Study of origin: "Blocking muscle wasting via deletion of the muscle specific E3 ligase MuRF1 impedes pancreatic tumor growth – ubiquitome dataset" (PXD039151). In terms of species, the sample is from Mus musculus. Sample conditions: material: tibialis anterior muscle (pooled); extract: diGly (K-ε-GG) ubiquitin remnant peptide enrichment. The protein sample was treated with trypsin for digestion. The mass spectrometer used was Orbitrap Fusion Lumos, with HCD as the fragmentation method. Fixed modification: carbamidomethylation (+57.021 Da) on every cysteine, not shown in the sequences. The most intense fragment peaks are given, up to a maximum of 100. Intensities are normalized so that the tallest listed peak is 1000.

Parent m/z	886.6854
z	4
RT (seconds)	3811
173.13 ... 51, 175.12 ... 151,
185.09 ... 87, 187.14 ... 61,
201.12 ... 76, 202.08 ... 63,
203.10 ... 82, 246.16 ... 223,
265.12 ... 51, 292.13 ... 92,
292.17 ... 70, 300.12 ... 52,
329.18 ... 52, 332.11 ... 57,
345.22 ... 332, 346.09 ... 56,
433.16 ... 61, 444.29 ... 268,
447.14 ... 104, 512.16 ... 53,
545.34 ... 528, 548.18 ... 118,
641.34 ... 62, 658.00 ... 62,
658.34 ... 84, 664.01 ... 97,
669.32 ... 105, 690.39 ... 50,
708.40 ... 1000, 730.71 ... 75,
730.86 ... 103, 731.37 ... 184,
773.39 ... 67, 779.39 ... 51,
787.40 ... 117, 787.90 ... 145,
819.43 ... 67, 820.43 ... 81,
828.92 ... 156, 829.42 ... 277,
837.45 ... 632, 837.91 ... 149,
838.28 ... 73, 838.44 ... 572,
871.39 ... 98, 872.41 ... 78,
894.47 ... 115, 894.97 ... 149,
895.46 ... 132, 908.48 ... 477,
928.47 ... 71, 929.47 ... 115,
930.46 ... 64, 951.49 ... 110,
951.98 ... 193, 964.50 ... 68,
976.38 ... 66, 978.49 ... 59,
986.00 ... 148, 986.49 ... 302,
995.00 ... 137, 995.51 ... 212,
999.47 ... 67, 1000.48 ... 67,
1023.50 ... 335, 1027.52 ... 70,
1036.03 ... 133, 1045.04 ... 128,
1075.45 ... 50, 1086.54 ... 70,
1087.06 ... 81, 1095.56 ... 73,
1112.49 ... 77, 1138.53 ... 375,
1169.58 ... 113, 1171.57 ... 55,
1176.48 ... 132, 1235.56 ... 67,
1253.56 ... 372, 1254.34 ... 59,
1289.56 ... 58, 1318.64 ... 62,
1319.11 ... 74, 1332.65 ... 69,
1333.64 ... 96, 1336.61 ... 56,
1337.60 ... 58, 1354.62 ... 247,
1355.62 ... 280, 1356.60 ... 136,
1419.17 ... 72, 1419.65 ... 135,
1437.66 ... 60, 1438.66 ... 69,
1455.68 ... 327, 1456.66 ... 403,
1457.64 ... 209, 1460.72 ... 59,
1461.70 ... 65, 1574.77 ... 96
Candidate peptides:
#1 KYTFESDKGLYQLTINSVTTDDDAEYTVVAR picked at isotope +1 - 60%
#2 KYTFESDKGLYQLTIN(deam)SVTTDDDAEYTVVAR - 20%
#3 KYTFESDKGLYQ(deam)LTINSVTTDDDAEYTVVAR - 5%
#4 other - 15%
Protein match: Titin (Ttn, A2ASS6); Observed mass: 3542.712 Da (M+1 peak)
Annotation (top candidate):
y_1+	175.12
y_2+	246.16
y_3+	345.22
y_4+	444.29
y_5+	545.34
y_6+	708.40
y_7+	837.45
y_8+	908.48
y_9+	1023.50
y_10+	1138.53
y_11+	1253.56
y_12+	1354.62
y_13+	1455.68
b_2+	292.17
b_5+	669.32
b_7+	871.39
b_8+	999.47
b_10+	1169.58
b_11+	1332.65
b_12+	1460.72
b_12++	730.86
b_13++	787.40
b_14++	837.91
b_15++	894.47
b_16++	951.49
b_17++	995.00
y_6-H2O+	690.39
y_7-H2O+	819.43
y_7-NH3+	820.43
y_11-H2O+	1235.56
y_12-H2O+	1336.61
y_12-NH3+	1337.60
y_13-H2O+	1437.66
y_13-NH3+	1438.66
b_14-H2O++	828.92
b_14-NH3++	829.42
b_17-H2O++	986.00
b_17-NH3++	986.49
b_18-NH3++	1036.03
b_19-NH3++	1086.54
internal VT-CO	173.13
internal TT-H2O	185.09
internal VT	201.12
internal NS	202.08
internal TT	203.10
internal YT	265.12
internal YQ	292.13
internal TIN	329.18
internal ESD	332.11
internal DDD	346.09
internal TTDD	433.16
internal TDDD	447.14
b_12++ isotope	731.37
b_13++ isotope	787.90
b_15++ isotope	894.97
b_17++ isotope	995.51
b_8+ isotope	1000.48
y_12+ isotope	1355.62